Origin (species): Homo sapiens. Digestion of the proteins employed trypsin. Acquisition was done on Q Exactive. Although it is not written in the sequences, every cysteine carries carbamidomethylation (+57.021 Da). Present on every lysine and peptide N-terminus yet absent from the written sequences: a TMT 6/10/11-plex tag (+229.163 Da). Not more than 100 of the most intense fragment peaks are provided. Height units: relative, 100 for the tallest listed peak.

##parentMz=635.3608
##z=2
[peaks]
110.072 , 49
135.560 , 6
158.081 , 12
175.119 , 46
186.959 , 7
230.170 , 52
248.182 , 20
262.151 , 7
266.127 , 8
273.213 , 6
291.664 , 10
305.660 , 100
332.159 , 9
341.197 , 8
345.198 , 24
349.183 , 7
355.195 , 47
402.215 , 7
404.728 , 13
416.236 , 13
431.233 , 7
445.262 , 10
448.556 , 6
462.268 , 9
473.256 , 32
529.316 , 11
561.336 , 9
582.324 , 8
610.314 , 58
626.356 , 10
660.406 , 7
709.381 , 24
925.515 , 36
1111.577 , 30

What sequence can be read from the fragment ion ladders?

Precursor: m/z 635.3608; charge: 2+; neutral mass: 1268.707 Da.

Start at 19.018 (water plus a proton) and follow the y series from the C-terminus:
y1 175.119: +156.101 = R
y2 262.151: +87.032 = S
y3 349.183: +87.032 = S
y4 462.268: +113.085 = L/I
y5 561.336: +99.068 = V
y6 660.406: +99.070 = V
y? 925.515: +265.109 = a gap consistent with H + Q
What is left from the last y ion to MH+: 344.20 = D with the terminal +229.16

Reading the b ions from the N-terminus, with a proton (1.007) as the start:
b1 345.198: +344.191 = D with the terminal +229.16
b2 402.215: +57.017 = G
b3 473.256: +71.041 = A
b4 610.314: +137.058 = H
b5 709.381: +99.067 = V

Assigned peptide DGAHVVISSR, theoretical mass 1268.704 Da. The mass differences alone cannot distinguish L from I.

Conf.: secure, 99%
Matched peaks:
* 175.119 = y1 +R
* 262.151 = y2 +S
* 349.183 = y3 +S
* 462.268 = y4 +I
* 561.336 = y5 +V
* 660.406 = y6 +V
* 925.515 = y9 +GAH
* 345.198 = b1 +D
* 402.215 = b2 +G
* 473.256 = b3 +A
* 610.314 = b4 +H
* 709.381 = b5 +V
* 355.195 = b5(2+)
* 404.728 = b6(2+) +V
* 332.159 = y3-NH3
* 445.262 = a3
* 582.324 = a4
* 626.356 = p-H2O(2+)
* 266.127 = internal GAH
* 110.072 = imm(H)
* 230.170 = intact tag